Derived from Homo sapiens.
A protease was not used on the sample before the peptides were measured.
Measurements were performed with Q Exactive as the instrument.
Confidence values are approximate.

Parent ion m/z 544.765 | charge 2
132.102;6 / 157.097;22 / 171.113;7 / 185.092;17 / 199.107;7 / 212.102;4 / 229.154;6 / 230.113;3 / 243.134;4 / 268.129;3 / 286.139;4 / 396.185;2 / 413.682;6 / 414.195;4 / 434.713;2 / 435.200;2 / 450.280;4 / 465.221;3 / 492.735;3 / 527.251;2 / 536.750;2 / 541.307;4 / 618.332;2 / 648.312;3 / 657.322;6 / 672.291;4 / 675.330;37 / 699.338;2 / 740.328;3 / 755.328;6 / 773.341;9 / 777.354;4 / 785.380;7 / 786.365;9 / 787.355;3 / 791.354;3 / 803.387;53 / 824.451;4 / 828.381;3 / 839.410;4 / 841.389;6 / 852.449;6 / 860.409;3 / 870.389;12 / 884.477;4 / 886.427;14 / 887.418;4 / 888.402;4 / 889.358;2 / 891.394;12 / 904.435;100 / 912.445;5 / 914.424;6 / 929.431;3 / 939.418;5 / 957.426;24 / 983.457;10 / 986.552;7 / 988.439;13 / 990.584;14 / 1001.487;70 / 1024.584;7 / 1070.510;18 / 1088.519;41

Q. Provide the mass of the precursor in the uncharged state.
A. 1087.515 Da; that is (m/z − 1.00728) times 2.

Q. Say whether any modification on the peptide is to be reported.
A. The answer is no.

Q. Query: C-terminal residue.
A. Leucine or isoleucine (L/I)

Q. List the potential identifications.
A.
- SPTQEREEL (0.99)

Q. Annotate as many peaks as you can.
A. 132.10 -> y1 +L | 675.33 -> y5 | 803.39 -> y6 +Q | 904.44 -> y7 +T | 1001.49 -> y8 +P | 185.09 -> b2 +SP | 286.14 -> b3 +T | 414.20 -> b4 +Q | 699.34 -> b6 +ER | 828.38 -> b7 +E | 957.43 -> b8 +E | 243.13 -> y2-H2O | 657.32 -> y5-H2O | 785.38 -> y6-H2O | 786.37 -> y6-NH3 | 886.43 -> y7-H2O | 492.74 -> y8-NH3(2+) | 268.13 -> b3-H2O | 396.19 -> b4-H2O | 939.42 -> b8-H2O | 157.10 -> a2 | 929.43 -> a8 | 1088.52 -> precursor | 171.11 -> internal PT-CO | 199.11 -> internal PT | 212.10 -> internal TQ-H2O | 230.11 -> internal TQ

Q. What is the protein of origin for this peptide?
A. Serine/threonine-protein phosphatase 2A 56 kDa regulatory subunit delta isoform (PPP2R5D, Q14738), residues 109 to 117.

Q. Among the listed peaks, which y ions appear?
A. y1, y5, y6, y7 and y8.

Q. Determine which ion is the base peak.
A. m/z 904.435 is assigned as y7, that is, the last 7 residues (TQEREEL), charge 1+.